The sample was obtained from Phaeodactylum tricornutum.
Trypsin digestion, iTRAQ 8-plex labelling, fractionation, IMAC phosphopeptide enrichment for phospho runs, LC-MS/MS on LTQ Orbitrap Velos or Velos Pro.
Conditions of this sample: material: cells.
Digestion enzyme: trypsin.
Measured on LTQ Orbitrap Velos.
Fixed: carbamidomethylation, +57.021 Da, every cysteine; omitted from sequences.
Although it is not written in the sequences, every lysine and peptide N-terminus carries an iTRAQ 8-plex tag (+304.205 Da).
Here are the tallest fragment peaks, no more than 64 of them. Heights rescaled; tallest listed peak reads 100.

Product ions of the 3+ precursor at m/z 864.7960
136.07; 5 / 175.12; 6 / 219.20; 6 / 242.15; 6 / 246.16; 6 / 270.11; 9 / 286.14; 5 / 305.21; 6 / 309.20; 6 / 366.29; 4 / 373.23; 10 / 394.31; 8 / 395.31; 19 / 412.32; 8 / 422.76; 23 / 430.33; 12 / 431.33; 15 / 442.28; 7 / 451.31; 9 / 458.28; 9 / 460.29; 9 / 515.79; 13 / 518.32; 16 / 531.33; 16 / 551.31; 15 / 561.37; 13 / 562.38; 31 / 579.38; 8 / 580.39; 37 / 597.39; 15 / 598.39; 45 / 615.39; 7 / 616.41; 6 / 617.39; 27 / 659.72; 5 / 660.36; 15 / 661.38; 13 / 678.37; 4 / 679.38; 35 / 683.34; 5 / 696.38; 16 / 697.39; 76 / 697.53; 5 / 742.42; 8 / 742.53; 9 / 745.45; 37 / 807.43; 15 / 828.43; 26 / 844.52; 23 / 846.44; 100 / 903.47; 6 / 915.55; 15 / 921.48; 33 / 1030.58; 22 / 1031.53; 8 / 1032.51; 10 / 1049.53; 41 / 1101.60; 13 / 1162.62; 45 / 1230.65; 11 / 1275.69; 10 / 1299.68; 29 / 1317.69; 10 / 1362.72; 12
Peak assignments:
y1 175.12
internal LQ 242.15
y2 246.16
internal VAD 286.14
y4-H2O 442.28
y4 460.29
b2 518.32
y5 531.33
b3 617.39
y6 660.36
b4 745.45
y7 807.43
b5 844.52
y8-H2O 903.47
b6 915.55
y8 921.48
b7 1030.58
y9-H2O 1031.53
y9-NH3 1032.51
y9 1049.53
b8 1101.60
y10 1162.62
b9 1230.65
y11 1275.69
b10-H2O 1299.68
b10 1317.69
y12 1362.72
Candidate: NVVQVADAESILQNFQ(+0.98)ATLAR - secure
Calculated mass: 2591.3862 Da; Share of listed intensity explained: 41%; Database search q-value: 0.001; Taxon: Phaeodactylum tricornutum; Residues whose order the peaks leave open: N1-V2, T18-L19